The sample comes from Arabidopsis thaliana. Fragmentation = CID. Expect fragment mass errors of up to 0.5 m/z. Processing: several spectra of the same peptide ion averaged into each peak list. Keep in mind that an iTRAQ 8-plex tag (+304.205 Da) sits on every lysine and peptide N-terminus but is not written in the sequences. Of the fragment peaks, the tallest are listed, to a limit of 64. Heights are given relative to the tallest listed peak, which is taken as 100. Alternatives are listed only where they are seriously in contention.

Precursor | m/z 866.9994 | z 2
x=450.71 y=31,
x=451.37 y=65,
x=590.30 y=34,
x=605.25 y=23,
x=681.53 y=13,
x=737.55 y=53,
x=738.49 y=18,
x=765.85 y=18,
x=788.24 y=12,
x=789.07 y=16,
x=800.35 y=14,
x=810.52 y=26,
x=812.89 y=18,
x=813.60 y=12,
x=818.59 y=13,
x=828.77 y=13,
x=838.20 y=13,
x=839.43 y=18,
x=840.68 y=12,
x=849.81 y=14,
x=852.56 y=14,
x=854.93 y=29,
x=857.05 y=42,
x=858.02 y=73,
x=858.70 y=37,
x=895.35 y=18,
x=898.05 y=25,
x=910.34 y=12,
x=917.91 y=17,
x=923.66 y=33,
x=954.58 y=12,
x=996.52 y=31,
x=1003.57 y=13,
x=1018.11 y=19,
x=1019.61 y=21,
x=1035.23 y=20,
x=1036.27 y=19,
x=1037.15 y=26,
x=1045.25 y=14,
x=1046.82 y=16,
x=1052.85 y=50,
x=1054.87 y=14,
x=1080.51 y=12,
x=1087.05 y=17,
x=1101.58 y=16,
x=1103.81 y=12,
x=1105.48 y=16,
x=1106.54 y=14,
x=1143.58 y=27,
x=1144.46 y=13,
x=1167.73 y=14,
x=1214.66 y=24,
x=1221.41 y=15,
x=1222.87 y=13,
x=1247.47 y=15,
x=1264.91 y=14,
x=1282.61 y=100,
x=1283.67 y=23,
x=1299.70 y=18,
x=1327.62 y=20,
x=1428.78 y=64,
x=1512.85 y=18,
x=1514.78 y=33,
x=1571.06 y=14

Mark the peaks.
y1 = 451.37, b3 = 590.30, b4 = 737.55, b4 M+1 = 738.49, y4 = 810.52, precursor-H2O++ = 858.02, b5 = 923.66, y5 = 996.52, y6 = 1143.58, y6 M+1 = 1144.46, b7 = 1167.73, y7 = 1214.66, b8 = 1282.61, b8 M+1 = 1283.67, y8 = 1327.62

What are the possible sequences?
TIAFWLMDK
Confidence: 99%

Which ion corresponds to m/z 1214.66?
Assignment for m/z 1214.66: y7, i.e. the last 7 residues (AFWLMDK), charge 1+.

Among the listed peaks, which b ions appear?
b3, b4, b5, b7 and b8.

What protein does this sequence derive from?
1,4-alpha-glucan-branching enzyme 2-2, chloroplastic/amyloplastic (SBE2.2, Q9LZS3), residues 582 to 590 (not unique: other genes encoding it, 1).

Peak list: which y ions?
y1, y4, y5, y6, y7 and y8.